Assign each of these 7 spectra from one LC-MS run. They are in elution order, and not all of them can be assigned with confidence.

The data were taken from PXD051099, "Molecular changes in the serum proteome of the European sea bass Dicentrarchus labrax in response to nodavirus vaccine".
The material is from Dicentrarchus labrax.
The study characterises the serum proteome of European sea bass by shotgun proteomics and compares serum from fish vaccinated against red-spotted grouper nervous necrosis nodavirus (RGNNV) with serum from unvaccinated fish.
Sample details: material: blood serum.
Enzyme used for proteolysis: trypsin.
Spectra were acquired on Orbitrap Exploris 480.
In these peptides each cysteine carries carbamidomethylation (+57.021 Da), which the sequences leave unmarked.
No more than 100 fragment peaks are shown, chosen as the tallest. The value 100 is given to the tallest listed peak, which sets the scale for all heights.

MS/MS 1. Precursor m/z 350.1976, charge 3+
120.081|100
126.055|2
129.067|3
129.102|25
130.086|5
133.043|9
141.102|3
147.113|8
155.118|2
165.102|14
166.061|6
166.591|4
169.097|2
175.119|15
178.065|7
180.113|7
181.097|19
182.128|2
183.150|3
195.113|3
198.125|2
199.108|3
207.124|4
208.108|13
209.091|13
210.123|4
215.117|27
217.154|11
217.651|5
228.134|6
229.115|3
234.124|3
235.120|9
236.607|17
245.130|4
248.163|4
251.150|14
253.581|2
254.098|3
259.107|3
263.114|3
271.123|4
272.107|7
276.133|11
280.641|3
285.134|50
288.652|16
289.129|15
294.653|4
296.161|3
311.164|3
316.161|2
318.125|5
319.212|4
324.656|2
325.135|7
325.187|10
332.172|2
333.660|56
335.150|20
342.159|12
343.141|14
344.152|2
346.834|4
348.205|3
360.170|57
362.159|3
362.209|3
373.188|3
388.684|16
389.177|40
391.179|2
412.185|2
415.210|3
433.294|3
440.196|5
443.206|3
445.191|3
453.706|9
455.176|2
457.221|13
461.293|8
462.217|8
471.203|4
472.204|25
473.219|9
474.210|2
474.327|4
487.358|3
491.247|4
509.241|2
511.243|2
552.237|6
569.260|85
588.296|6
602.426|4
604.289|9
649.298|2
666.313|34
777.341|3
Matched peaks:
147.113  y(1) +K
248.163  y(2) +T
362.209  y(3) +N
491.247  y(4) +E
588.296  y(5) +P
294.653  y(5)^2
251.150  b(2) +LH
348.205  b(3) +P
461.293  b(4) +L
129.102  y(1)-18
130.086  y(1)-17
433.294  a(4)
Rank 1: LHPLPENTK (prob. 0.90)
Mods: none | Calculated mass: 1047.5713 Da | Species: Dicentrarchus labrax

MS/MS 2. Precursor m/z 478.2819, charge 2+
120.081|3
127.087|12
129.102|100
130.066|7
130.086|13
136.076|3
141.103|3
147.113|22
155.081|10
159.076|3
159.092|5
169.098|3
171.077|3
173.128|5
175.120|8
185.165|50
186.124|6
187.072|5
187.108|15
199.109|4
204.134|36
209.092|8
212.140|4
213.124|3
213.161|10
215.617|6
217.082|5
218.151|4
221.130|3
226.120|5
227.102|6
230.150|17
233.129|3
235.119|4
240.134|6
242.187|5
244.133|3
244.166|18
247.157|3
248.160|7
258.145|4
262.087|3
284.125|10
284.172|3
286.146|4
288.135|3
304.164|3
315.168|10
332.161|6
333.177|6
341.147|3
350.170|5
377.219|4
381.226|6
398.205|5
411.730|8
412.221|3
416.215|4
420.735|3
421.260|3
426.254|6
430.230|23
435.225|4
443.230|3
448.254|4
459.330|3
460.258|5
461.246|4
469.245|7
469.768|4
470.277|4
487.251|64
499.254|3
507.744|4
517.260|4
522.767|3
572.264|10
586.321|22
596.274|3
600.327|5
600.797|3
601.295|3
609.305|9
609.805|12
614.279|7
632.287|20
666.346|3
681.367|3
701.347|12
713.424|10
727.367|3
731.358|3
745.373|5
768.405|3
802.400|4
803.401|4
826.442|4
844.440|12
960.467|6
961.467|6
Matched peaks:
147.113  y(1) +K
244.166  y(2) +P
600.327  y(5) +NEL
713.424  y(6) +I
421.260  y(7)^2 +K
470.277  b(4)
129.102  y(1)-18
130.086  y(1)-17
226.120  b(2)-17
469.768  precursor-17^2
Rank 1: NKINELPK (prob. 0.90)
Mods: none | Calculated mass: 954.5498 Da | Species: Dicentrarchus labrax

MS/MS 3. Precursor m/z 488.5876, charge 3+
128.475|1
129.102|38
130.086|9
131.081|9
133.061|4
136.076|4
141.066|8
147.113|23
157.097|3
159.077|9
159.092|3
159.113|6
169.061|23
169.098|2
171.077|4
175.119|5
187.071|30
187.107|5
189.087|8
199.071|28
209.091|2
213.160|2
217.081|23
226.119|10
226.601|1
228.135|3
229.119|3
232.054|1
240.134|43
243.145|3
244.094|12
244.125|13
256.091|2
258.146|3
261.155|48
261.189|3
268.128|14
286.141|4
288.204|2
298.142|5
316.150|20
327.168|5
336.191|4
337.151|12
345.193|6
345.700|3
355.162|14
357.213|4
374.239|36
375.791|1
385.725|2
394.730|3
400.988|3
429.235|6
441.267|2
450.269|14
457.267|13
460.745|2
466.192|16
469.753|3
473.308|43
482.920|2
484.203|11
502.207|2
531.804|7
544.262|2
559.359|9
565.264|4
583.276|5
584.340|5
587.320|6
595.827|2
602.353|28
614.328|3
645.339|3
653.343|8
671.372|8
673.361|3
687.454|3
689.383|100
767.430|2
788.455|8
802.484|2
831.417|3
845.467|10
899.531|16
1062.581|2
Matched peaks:
175.119  y(1) +R
288.204  y(2) +I
559.359  y(5) +ASI
687.454  y(6) +K
802.484  y(7) +D
899.531  y(8) +P
450.269  y(8)^2
1062.581  y(9) +Y
531.804  y(9)^2
595.827  y(10)^2 +Q
653.343  y(11)^2 +D
159.077  b(2) +GT
441.267  y(8)-18^2
587.320  y(10)-17^2
141.066  b(2)-18
256.091  b(3)-18
131.081  a(2)
482.920  precursor-17^3
136.076  immonium Y
Rank 1: GTDQYPDKASIIR (prob. 0.90)
Mods: none | Calculated mass: 1462.7416 Da
Probable second peptide in the scan: EGVSEVLNK, 2+, precursor 487.76. Ions: y(1) 147.113, b(2) 187.071, y(2) 261.155, b(3) 286.141, y(3) 374.239, y(4) 473.308, y(5) 602.353, y(6) 689.383, y(7) 788.455

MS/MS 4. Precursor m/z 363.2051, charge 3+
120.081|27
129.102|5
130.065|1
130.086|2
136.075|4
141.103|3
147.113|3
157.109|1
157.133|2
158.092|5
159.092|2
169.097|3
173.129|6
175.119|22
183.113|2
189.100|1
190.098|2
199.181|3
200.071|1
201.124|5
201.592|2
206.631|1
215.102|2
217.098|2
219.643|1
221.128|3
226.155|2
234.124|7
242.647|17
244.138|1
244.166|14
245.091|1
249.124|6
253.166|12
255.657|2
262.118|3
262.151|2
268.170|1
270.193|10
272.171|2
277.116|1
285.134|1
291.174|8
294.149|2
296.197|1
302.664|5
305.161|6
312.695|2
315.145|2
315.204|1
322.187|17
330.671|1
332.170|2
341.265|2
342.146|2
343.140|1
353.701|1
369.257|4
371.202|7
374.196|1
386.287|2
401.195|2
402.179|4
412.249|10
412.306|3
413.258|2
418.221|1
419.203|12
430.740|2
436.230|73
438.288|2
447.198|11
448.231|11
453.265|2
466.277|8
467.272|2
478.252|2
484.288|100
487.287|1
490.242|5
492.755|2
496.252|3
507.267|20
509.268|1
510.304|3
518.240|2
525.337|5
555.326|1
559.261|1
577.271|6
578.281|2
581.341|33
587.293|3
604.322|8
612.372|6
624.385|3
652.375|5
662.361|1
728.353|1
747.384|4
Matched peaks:
175.119  y(1) +R
322.187  y(2) +F
436.230  y(3) +N
507.267  y(4) +A
604.322  y(5) +P
302.664  y(5)^2
270.193  b(2) +LR
369.257  b(3) +V
484.288  b(4) +D
242.647  b(4)^2
581.341  b(5) +P
291.174  b(5)^2
652.375  b(6) +A
157.109  y(1)-18
158.092  y(1)-17
305.161  y(2)-17
418.221  y(3)-18
419.203  y(3)-17
490.242  y(4)-17
587.293  y(5)-17
294.149  y(5)-17^2
401.195  y(7)-17^2
253.166  b(2)-17
466.277  b(4)-18
341.265  a(3)
624.385  a(6)
141.103  int. PA-28
169.097  int. PA
215.102  int. VD
234.124  int. NF-28
262.118  int. NF
371.202  int. RVD
120.081  immonium F
Rank 1: LRVDPANFR (prob. 0.99)
Mods: none | Calculated mass: 1086.5934 Da | Species: Dicentrarchus labrax

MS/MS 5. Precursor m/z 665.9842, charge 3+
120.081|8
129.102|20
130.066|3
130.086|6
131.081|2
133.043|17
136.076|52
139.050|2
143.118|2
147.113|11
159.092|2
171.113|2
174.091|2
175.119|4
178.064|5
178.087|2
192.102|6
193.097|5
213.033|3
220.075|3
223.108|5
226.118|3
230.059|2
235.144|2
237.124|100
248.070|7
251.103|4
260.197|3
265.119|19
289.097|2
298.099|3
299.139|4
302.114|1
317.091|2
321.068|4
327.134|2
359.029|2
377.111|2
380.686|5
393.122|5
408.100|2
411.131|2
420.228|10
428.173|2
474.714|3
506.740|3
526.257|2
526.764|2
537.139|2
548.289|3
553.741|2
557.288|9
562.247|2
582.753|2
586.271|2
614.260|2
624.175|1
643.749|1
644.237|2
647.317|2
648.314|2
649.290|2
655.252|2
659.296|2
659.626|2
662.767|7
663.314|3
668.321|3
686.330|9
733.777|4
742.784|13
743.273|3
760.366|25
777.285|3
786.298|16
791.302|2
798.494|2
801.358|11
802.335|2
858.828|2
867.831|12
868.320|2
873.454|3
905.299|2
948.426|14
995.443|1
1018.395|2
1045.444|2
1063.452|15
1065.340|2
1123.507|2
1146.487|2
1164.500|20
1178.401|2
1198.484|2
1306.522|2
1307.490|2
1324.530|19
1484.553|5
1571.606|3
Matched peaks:
147.113  y(1) +K
260.197  y(2) +L
548.289  y(5) +CAG
663.314  y(6) +D
760.366  y(7) +P
380.686  y(7)^2
873.454  y(8) +I
995.443  b(7)
1123.507  b(8) +Q
562.247  b(8)^2
129.102  y(1)-18
130.086  y(1)-17
226.118  b(2)-17
553.741  b(8)-17^2
289.097  int. CAG
614.260  int. PDCAGL
133.043  immonium C(cam)
136.076  immonium Y
159.092  immonium W
Rank 1: NKKWDYCQIPDCAGLK (prob. 0.90)
Mods: only the fixed ones | Calculated mass: 1994.9343 Da | Species: Dicentrarchus labrax
Probable second peptide in the scan: TYYSCCTDFDEHCLK, 3+, precursor 666.93. Ions: b(2) 265.119, y(3) 420.228, y(4) 557.288, y(5) 686.330, y(6) 801.358, y(7) 948.426, y(8) 1063.452, y(9) 1164.500, y(10) 1324.530, y(11) 1484.553

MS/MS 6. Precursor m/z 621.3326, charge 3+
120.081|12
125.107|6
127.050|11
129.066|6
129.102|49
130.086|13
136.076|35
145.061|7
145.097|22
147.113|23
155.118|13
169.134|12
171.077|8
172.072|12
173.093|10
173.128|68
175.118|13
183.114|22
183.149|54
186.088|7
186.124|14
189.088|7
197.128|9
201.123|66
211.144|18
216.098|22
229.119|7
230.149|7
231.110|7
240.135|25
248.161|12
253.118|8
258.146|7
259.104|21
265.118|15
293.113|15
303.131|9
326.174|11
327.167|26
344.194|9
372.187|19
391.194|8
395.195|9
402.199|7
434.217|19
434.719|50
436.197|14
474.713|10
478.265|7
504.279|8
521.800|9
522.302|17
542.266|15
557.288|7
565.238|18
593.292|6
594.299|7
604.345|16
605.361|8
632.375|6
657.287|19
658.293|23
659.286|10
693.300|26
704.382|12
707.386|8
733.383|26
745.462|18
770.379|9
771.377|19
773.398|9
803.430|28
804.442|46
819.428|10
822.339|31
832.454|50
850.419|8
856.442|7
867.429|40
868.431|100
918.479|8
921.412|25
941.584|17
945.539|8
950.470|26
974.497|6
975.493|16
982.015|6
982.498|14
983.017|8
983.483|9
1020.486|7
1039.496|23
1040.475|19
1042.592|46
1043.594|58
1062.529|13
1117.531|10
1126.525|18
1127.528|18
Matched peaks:
175.118  y(1) +R
436.197  y(3) +TC
565.238  y(4) +E
693.300  y(5) +Q
822.339  y(6) +E
921.412  y(7) +V
1020.486  y(8) +V
1117.531  y(9) +P
632.375  b(5)
745.462  b(6) +L
941.584  b(8) +PV
136.076  immonium Y
Rank 1: LKYVQLPVVEQETCR (prob. 0.90)
Mods: only the fixed ones | Calculated mass: 1860.9768 Da
Probable second peptide in the scan: LSGNPLDFM[+15.9949]TK, 2+, precursor 619.81. Ions: y(1) 147.113, b(2) 201.123, y(2) 248.161, b(3) 258.146, b(4) 372.187, y(3) 395.195, y(4) 542.266, y(5) 657.287, y(6) 770.379, y(7) 867.429

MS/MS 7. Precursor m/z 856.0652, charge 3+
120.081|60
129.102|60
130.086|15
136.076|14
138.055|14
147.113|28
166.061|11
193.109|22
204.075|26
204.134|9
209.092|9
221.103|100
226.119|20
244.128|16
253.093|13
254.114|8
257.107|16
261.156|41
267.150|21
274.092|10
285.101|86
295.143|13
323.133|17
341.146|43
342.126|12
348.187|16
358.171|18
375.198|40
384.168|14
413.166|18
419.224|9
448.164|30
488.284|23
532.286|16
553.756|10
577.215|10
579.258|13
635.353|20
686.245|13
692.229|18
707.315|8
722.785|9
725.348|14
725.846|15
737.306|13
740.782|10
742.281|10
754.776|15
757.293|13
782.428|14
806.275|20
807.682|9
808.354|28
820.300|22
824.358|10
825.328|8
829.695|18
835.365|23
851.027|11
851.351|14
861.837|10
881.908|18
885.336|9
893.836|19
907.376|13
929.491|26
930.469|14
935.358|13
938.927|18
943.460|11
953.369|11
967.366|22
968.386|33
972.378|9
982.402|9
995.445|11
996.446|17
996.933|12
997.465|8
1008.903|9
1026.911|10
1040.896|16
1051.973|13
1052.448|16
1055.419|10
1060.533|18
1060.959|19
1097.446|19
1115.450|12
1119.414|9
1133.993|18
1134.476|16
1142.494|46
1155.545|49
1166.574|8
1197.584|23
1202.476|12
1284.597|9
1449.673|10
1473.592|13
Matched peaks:
532.286  y(4)
943.460  y(7) +TFY
1155.545  y(9) +PD
120.081  immonium F
136.076  immonium Y
Rank 1: RGGKDSQMYM[+15.9949]IQPDTFYPPYR (prob. 0.30); alternatively RGGKDSQM[+15.9949]YMIQPDTFYPPYR (prob. 0.30); alternatively anything else (prob. 0.40)
These differ only in where the modification sits.
Probable second peptide in the scan: M[+15.9949]HYEDNPTDHDHMFFFLNNK, 3+, precursor 856.70. Ions: y(1) 147.113, y(2) 261.156, b(2) 285.101, y(3) 375.198, b(3) 448.164, y(4) 488.284, y(5) 635.353, b(5) 692.229, b(6) 806.275, y(7) 929.491, y(8) 1060.533, y(9) 1197.584, y(11) 1449.673